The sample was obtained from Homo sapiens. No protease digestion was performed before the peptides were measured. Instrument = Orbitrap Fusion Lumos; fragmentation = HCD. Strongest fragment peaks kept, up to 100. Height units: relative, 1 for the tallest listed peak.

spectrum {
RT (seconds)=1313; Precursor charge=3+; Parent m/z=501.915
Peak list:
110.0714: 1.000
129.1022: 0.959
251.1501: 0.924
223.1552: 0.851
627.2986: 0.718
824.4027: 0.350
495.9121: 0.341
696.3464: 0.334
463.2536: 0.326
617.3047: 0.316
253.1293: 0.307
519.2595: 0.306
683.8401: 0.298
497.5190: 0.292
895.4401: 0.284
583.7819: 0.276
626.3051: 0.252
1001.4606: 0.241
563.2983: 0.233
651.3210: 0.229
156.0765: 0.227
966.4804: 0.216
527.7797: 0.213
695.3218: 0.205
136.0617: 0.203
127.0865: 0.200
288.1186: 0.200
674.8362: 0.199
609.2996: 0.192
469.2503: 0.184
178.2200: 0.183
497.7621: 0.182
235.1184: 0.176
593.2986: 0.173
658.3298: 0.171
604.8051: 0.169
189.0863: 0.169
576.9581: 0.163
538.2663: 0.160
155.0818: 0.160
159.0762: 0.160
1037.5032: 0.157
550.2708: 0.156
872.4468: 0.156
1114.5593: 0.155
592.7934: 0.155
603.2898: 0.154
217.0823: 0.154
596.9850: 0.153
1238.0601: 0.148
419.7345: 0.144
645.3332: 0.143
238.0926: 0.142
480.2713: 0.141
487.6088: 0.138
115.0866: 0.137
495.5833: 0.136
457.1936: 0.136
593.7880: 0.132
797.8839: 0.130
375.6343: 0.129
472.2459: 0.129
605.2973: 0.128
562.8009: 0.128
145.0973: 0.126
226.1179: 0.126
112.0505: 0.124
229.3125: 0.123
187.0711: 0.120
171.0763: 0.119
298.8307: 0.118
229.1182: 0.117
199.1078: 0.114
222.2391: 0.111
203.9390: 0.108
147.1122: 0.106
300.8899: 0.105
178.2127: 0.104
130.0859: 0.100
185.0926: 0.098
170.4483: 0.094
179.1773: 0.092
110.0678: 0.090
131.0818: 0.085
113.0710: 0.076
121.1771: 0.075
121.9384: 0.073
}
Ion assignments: immonium H = 110.0714, y1 = 156.0765, int SE-CO = 189.0863, int TP = 199.1078, int SE = 217.0823, a2 = 223.1552, y2-H2O = 235.1184, b2 = 251.1501, y2 = 253.1293, int SEA = 288.1186, p-H2O(3+) = 495.9121, y10(2+) = 519.2595, b5 = 538.2663, y11(2+) = 583.7819, b6 = 609.2996, b12-H2O(2+) = 617.3047, b12(2+) = 626.3051, y12(2+) = 627.2986, b13(2+) = 674.8362, y13(2+) = 683.8401, y6 = 696.3464, y7 = 824.4027, y8 = 895.4401, y9 = 966.4804, y10 = 1037.5032
Interpretation: HLSEAAAQGRETPH [99%]
Modified residues: none
Formula: C62H98N22O22
Matched intensity: 46%
Bonds covered: 10 of 13
From protein: Glutaminase liver isoform, mitochondrial (GLS2, Q9UI32)
Residues: 39-52
Species: Homo sapiens
Order not shown by the fragments: G9-T12